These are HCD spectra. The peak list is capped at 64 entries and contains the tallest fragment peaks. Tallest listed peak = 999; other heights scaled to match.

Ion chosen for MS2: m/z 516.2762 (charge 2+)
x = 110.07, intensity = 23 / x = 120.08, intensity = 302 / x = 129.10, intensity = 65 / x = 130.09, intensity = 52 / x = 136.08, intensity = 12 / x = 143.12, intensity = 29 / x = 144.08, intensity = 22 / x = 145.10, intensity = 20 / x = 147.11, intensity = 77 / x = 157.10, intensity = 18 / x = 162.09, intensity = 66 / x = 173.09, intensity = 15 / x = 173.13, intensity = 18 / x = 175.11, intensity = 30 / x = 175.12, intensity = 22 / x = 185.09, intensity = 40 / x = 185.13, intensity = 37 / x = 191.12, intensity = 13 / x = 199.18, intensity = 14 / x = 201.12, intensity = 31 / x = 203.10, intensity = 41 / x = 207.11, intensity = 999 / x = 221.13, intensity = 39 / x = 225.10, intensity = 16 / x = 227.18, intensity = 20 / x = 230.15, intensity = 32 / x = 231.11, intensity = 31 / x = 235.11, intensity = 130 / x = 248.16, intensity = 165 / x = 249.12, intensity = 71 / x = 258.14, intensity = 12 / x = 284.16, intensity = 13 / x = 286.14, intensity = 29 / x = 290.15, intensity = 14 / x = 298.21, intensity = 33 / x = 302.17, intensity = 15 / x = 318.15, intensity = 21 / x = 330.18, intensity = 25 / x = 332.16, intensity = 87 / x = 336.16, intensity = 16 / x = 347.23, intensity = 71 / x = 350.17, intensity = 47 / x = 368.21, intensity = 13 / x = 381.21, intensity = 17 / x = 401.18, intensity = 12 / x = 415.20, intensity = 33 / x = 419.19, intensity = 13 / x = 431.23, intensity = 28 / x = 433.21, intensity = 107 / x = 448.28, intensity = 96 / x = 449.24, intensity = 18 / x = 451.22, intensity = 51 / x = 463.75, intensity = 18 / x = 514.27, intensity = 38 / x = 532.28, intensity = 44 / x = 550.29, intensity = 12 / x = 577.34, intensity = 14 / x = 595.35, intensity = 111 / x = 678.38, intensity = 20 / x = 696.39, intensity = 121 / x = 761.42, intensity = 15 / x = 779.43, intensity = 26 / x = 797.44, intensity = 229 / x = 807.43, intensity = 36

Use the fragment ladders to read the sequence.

Precursor: m/z 516.2762; charge: 2+; neutral mass: 1030.538 Da.

The y ions, taken from the C-terminus, build up from water plus a proton (19.018):
y1 147.11: +128.09 = K
y2 248.16: +101.05 = T
y3 347.23: +99.07 = V
y4 448.28: +101.05 = T
y5 595.35: +147.07 = F
y6 696.39: +101.04 = T
y7 797.44: +101.05 = T
Between the last y ion and the whole peptide (MH+): 234.11 = possibly A + Y, or F + S, or H + P (order not shown)

From the N-terminus, the b series, with one proton (1.007) as its origin:
b2 235.11: +234.10 = possibly A + Y, or F + S, or H + P (order not shown)
b3 336.16: +101.05 = T

Partial sequence: [234.10]TTFTVTK.

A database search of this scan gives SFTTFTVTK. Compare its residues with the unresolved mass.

SF accounts for the 234.10 gap (calc. 234.100).
Its calculated mass is 1030.534 Da, and the precursor gives 1030.538.

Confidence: very strong, 99%
What each peak is: 207.11 a2 | 120.08 immonium F | 797.44 y7 | 248.16 y2 | 235.11 b2 | 696.39 y6 | 595.35 y5 | 448.28 y4 | 332.16 FTT-H2O internal | 147.11 y1 | 347.23 y3 | 249.12 FT internal | 129.10 y1-H2O | 130.09 y1-NH3 | 451.22 TTFT internal | 350.17 FTT internal | 203.10 TT internal | 185.09 TT-H2O internal | 221.13 FT-CO internal | 230.15 y2-H2O | 231.11 FT-H2O internal | 201.12 TV internal | 175.11 TT-CO internal | 779.43 y7-H2O | 318.15 b3-H2O | 678.38 y6-H2O | 449.24 TFTV internal | 463.75 y8-H2O 2+ | 173.13 TV-CO internal | 336.16 b3 | 302.17 TVT internal | 577.34 y5-H2O | 419.19 b4-H2O | 284.16 TVT-H2O internal